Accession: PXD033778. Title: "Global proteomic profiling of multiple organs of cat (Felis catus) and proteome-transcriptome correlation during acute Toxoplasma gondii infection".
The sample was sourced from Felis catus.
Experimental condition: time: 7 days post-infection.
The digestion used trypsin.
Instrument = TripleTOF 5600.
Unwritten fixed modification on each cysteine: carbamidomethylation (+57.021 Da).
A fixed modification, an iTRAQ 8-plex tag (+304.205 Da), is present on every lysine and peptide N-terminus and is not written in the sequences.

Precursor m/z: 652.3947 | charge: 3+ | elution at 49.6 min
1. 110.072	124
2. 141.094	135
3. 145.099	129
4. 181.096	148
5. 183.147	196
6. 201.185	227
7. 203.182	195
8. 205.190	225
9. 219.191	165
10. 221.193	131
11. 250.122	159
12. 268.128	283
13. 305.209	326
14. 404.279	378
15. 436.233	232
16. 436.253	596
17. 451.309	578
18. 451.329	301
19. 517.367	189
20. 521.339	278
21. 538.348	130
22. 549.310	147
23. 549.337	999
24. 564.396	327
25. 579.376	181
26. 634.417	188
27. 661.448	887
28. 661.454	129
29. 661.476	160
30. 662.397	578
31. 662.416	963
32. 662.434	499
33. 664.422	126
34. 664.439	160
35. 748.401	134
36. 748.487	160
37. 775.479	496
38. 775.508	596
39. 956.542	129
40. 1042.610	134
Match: VLFPLNFQLGAK (confidence 0.90)
Formula: C80[13C]14H151N21[15N]2O21 | Precursor error: -12.4 ppm | Bond coverage: 5 of 11 | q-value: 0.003 | Precursor neutral mass: 1954.162 Da | Residues the ladder does not order: P4-L9, G10-A11
Assigned peaks:
y1: 451.309
y3: 579.376
b1: 404.279
b2: 517.367
b3: 664.439